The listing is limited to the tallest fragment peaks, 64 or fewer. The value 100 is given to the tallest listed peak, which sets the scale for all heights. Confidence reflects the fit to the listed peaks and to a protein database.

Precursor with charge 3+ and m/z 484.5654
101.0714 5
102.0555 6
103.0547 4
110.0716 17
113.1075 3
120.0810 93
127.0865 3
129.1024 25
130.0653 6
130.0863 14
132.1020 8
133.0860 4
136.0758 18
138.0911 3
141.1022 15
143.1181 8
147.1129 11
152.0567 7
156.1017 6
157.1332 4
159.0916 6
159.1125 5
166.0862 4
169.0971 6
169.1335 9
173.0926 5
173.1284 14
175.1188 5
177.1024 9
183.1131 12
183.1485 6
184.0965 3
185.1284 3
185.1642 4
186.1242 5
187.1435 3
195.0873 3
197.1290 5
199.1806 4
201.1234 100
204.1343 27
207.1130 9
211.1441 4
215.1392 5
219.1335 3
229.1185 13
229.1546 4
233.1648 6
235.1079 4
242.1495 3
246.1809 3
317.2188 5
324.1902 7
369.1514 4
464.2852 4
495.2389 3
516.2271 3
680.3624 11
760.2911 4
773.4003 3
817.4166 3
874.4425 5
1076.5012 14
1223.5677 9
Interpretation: unknown

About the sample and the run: In terms of species, the sample is from Mus musculus. The sample: strain: NOD; material: pancreatic islets. Proteins were digested with trypsin. MS used: timsTOF. Note that fragments of known charge are reported as if singly charged.